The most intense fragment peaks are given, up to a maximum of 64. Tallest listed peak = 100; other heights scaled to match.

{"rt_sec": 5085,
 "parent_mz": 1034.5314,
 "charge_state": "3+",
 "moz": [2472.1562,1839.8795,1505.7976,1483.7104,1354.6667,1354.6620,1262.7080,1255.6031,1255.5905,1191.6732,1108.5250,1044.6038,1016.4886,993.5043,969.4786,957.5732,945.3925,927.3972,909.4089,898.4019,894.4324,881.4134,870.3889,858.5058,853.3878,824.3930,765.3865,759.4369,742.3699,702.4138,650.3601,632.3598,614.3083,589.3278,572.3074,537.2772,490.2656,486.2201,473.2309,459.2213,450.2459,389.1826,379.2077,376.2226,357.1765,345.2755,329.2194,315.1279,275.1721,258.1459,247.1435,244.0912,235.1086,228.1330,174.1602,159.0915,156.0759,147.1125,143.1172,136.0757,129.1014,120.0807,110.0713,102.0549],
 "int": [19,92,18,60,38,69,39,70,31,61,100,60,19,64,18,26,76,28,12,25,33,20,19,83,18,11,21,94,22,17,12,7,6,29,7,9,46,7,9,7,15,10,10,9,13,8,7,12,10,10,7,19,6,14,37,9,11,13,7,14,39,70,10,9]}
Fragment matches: y1 at 147.1125 | y2 at 275.1721 | y3 at 376.2226 | y4 at 490.2656 | y5 at 589.3278 | y6 at 702.4138 | y7 at 759.4369 | y8 at 858.5058 | y9 at 957.5732 | y10 at 1044.6038 | y11 at 1191.6732 | y12 at 1262.7080 | y14 at 1505.7976 | b4 at 379.2077 | b5 at 450.2459 | b6 at 537.2772 | b7 at 650.3601 | b8 at 765.3865 | b9 at 894.4324 | b10 at 993.5043 | b11 at 1108.5250 | b12 at 1255.5905 | b13 at 1354.6620 | b14 at 1483.7104 | b17 at 1839.8795 | y1-H2O at 129.1014 | y2-NH3 at 258.1459 | y4-NH3 at 473.2309 | y5-NH3 at 572.3074 | b26-H2O^2 at 1354.6667 | int(LN) at 228.1330 | int(FS) at 235.1086 | int(NE) at 244.0912 | int(FV) at 247.1435 | int(NEA) at 315.1279 | int(ELN) at 357.1765 | int(ELNE) at 486.2201 | immonium E at 102.0549 | immonium H at 110.0713 | immonium F at 120.0807
Putative IDs:
#1 HAGIASIDEVDFVELNEAFSVVGLVNTQK (0.99)
Modified residues: none
Precursor error: +0.2 ppm
Matched intensity: 73%
Bonds covered: 24 of 28
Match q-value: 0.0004
Neutral mass: 3100.572 Da
Order not shown by the fragments: H1-I4, N16-E17

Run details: Protease: trypsin.